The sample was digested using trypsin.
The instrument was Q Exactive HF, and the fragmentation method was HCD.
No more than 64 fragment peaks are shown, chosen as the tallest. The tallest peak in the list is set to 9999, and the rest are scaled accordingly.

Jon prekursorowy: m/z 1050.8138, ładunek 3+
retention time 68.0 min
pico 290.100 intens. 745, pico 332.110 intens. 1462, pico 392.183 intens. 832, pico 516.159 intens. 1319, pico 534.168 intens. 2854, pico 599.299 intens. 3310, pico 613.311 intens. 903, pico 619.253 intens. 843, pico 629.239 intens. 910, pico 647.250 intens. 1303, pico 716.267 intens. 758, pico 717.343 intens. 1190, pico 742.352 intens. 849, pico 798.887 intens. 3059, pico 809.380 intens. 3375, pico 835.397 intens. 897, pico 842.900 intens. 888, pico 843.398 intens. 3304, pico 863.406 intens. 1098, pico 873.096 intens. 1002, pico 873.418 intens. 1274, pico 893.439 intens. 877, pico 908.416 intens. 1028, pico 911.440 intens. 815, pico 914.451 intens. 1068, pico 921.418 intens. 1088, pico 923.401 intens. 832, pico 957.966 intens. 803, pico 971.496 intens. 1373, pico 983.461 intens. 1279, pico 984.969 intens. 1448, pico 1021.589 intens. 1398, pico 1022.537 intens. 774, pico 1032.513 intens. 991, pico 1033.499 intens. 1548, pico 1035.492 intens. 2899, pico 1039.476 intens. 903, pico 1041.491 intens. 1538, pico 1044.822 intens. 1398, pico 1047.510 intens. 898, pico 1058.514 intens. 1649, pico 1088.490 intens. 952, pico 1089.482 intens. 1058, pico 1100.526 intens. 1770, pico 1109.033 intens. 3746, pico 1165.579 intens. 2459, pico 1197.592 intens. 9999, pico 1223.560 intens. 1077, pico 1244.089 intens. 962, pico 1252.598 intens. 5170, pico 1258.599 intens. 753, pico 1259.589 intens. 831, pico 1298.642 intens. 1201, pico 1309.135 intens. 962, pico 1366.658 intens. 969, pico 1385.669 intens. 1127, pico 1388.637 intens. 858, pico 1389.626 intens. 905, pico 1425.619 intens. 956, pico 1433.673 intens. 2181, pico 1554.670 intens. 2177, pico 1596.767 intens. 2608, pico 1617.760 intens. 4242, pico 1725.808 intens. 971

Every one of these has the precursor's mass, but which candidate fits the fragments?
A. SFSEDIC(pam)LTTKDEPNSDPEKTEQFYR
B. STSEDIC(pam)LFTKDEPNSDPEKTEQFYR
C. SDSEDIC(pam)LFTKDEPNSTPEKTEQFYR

Candidate C: SDSEDIC(pam)LFTKDEPNSTPEKTEQFYR.

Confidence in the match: highly likely
Peak assignments: 290.100 is b3+, 332.110 is int DSE, 516.159 is b5-H2O+, 534.168 is b5+, 599.299 is y9++, 613.311 is y4+, 619.253 is a6+, 629.239 is b6-H2O+, 647.250 is b6+, 742.352 is y5+, 798.887 is y13++, 843.398 is y6+, 863.406 is y14++, 971.496 is y7+, 983.461 is y24+++, 984.969 is y16++, 1035.492 is y17++, 1044.822 is parent-H2O+++, 1100.526 is y8+, 1109.033 is y18++, 1165.579 is y19++, 1197.592 is y9+, 1244.089 is y20-NH3++, 1252.598 is y20++, 1298.642 is y10+, 1309.135 is y21++, 1366.658 is y22++, 1385.669 is y11+, 1425.619 is b12+, 1554.670 is b13+, 1596.767 is y13+, 1725.808 is y14+